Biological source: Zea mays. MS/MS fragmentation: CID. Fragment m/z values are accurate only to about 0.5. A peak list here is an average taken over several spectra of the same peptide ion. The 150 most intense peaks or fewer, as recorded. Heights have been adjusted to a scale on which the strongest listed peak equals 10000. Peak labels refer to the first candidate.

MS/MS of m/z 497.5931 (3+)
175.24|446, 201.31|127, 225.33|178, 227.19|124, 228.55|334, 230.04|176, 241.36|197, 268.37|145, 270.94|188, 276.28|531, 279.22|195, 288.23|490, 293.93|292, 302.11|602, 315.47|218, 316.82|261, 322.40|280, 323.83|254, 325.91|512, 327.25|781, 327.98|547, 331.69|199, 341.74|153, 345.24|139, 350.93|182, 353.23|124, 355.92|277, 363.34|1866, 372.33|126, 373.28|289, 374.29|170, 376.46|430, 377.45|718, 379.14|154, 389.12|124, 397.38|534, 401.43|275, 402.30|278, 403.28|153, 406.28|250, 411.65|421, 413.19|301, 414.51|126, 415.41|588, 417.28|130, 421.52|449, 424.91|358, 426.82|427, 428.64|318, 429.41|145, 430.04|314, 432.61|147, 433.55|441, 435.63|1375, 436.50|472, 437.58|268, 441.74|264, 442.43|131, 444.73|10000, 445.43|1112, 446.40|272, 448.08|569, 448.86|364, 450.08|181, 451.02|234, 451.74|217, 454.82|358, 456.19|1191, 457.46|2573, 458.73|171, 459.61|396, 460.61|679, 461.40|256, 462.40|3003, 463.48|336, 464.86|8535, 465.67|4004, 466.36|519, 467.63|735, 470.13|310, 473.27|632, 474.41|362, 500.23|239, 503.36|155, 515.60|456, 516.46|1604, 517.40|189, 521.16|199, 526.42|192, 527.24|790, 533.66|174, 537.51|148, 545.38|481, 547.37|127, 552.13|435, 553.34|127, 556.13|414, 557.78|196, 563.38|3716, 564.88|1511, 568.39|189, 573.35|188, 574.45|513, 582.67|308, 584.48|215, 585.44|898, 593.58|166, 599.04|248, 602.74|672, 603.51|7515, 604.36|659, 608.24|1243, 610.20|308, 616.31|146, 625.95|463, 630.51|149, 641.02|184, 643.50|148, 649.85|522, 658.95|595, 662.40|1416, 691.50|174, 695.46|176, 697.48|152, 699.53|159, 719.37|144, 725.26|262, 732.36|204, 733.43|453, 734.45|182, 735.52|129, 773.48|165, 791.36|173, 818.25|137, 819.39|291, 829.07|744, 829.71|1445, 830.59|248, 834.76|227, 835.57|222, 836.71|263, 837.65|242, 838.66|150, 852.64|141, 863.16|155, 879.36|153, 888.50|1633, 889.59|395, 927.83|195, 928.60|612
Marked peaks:
175.24	y1 +R
276.28	y2 +T
363.34	y3 +S
563.38	y5 +AE
662.40	y6 +V
888.50	y8 +PE
444.73	y8 2+
445.43	b2 +(+229.16)-TN
516.46	b3 +A
603.51	b4 +S
829.71	b6 +PE
928.60	b7 +V
464.86	b7 2+
564.88	b9 2+ +AE
608.24	b10 2+ +S
585.44	b4-H2O
456.19	b7-H2O 2+
446.40	b2 iso1
517.40	b3 iso1
604.36	b4 iso1
830.59	b6 iso1
889.59	y8 iso1
Proposed sequence: (+229.16)-TNASPEVAESTR [99%]
Mods: a TMT 6/10/11-plex tag on the N-terminus
Chemical formula: C58[13C]4H104N17[15N]O24
Backbone bonds with an ion: 8 of 11
Protein: Triosephosphate isomerase, cytosolic (P12863)
Residues: 195-206
Species: Zea mays